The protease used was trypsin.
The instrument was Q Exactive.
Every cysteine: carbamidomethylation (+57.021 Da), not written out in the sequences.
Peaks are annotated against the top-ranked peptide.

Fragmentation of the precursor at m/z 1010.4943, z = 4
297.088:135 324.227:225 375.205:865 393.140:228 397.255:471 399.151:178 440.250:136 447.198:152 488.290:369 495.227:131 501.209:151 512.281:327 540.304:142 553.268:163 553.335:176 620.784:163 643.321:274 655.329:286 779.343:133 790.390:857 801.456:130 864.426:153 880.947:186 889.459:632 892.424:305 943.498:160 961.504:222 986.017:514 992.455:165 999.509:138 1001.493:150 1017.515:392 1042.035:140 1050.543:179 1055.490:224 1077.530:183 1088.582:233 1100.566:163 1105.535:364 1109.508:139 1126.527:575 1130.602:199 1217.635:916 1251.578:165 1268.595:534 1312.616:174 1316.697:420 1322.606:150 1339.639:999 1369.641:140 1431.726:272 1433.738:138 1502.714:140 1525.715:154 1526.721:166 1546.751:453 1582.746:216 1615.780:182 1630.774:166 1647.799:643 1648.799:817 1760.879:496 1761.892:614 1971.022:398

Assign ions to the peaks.
1339.64: b12
1217.64: y10
790.39: y6
1648.80: y14 M+1
1647.80: y14
889.46: y7
1761.89: y15 M+1
1268.60: b11
986.02: y17++
1760.88: y15
397.26: y3
1546.75: y13
1316.70: y11
1971.02: y17
1017.52: y8
1105.54: b10
512.28: y4
655.33: internal PILTDD
643.32: y5
1431.73: y12
324.23: internal PIL
1582.75: b14
1130.60: y9
880.95: y15++
1526.72: b13 M+1
1630.77: y14-NH3
1251.58: b11-NH3
992.46: b9
553.27: b10++
1100.57: y20++
1525.72: b13
501.21: internal WGQE
1322.61: b12-NH3
540.30: internal PILTD
1502.71: b28-H2O++
999.51: y8-H2O

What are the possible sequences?
VNPSQTHNNLYAWGQETGAPILTDDVSLQVFMDHLK
Confidence in the match: 0.99

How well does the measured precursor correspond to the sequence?
That is an error of -2.5 ppm, since the calculated m/z is 1010.4968.

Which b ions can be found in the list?
b9, b10, b11, b12, b13 and b14.

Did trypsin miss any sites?
None.

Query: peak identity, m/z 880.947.
You are looking at y15++ at m/z 880.947, which corresponds to the last 15 residues (LTDDVSLQVFMDHLK), charge 2+.